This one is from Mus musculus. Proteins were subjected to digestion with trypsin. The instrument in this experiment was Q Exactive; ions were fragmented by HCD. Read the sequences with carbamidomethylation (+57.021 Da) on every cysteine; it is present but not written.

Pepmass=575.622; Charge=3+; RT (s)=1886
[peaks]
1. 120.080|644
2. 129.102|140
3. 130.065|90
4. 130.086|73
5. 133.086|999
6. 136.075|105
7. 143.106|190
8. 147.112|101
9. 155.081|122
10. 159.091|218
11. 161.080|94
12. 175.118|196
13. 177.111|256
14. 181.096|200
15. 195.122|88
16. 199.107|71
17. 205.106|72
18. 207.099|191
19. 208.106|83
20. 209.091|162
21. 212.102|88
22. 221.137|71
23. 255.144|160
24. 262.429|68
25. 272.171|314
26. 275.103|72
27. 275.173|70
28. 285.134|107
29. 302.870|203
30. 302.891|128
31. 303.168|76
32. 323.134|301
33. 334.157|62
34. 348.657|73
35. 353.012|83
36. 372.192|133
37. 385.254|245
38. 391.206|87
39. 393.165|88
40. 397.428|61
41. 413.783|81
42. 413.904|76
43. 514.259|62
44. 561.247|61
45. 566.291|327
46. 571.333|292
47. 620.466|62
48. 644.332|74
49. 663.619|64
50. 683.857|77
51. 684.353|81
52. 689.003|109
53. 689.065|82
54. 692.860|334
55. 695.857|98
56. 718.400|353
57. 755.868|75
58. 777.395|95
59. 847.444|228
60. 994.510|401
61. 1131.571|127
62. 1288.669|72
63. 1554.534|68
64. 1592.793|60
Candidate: EPNPGVHFEFWLPR
Reliability: 99%
Other possibilities: none close
Modified residues: none | Matched intensity: 51% | Species: Mus musculus
Fragment annotation: 175.118 is y1 +R | 272.171 is y2 +P | 385.254 is y3 +L | 571.333 is y4 +W | 718.400 is y5 +F | 847.444 is y6 +E | 994.510 is y7 +F | 1131.571 is y8 +H | 566.291 is y8^2+ | 644.332 is y10^2+ +GV | 692.860 is y11^2+ +P | 255.144 is y2-17 | 683.857 is y11-18^2+ | 209.091 is b2-18 | 323.134 is b3-18 | 199.107 is a2 | 155.081 is internal PG | 212.102 is internal PN | 285.134 is internal HF | 391.206 is internal PGVH | 561.247 is internal HFEF | 120.080 is Imm-F | 159.091 is Imm-W | 684.353 is y11-18^2+ M+1